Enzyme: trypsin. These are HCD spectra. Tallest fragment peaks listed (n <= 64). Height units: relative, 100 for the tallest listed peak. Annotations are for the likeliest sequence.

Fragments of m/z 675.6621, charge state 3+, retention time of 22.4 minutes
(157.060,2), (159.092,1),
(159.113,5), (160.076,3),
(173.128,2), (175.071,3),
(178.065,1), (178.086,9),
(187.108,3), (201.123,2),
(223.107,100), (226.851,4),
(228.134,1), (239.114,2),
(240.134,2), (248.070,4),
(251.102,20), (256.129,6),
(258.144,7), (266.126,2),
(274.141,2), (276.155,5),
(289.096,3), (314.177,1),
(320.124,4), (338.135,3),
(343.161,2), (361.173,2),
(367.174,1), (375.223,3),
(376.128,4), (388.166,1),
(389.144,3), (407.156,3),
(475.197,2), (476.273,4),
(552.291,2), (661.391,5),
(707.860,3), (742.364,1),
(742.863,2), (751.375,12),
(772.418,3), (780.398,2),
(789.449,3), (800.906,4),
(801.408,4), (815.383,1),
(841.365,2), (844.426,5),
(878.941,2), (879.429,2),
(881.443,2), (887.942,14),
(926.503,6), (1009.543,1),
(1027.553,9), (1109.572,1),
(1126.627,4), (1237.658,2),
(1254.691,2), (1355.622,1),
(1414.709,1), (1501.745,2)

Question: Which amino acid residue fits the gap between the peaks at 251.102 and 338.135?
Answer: gap=87.033; residue=serine (S); residue mass=87.032

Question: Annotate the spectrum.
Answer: {"276.16": "y_2 +EK", "375.22": "y_3 +V", "476.27": "y_4 +T", "661.39": "y_6 +GK", "789.45": "y_7 +Q", "926.50": "y_8 +H", "1027.55": "y_9 +T", "1126.63": "y_10 +V", "1254.69": "y_11 +Q", "1414.71": "y_12 +C(cam)", "707.86": "y_12 2+", "1501.75": "y_13 +S", "751.38": "y_13 2+", "800.91": "y_14 2+ +V", "844.43": "y_15 2+ +S", "887.94": "y_16 2+ +S", "251.10": "b_2 +SY", "338.14": "b_3 +S", "258.14": "y_2-H2O", "772.42": "y_7-NH3", "1009.54": "y_9-H2O", "1237.66": "y_11-NH3", "742.36": "y_13-H2O 2+", "742.86": "y_13-NH3 2+", "878.94": "y_16-H2O 2+", "879.43": "y_16-NH3 2+", "320.12": "b_3-H2O", "407.16": "b_4-H2O", "223.11": "a_2", "157.06": "internal SS-H2O", "159.11": "internal SV-CO", "173.13": "internal VT-CO", "175.07": "internal SS", "187.11": "internal SV", "201.12": "internal VT", "228.13": "internal QV", "239.11": "internal TH", "248.07": "internal SC(cam)", "256.13": "internal SSV-H2O", "266.13": "internal HQ", "274.14": "internal SSV", "289.10": "internal C(cam)Q", "361.17": "internal SSVS", "367.17": "internal THQ", "376.13": "internal SC(cam)Q", "388.17": "internal C(cam)QV", "475.20": "internal VSC(cam)Q", "801.41": "y_14 2+ isotope"}

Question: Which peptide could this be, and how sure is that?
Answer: SYSSVSC(cam)QVTHQGKTVEK
P(correct): 99%
Runners-up: none in contention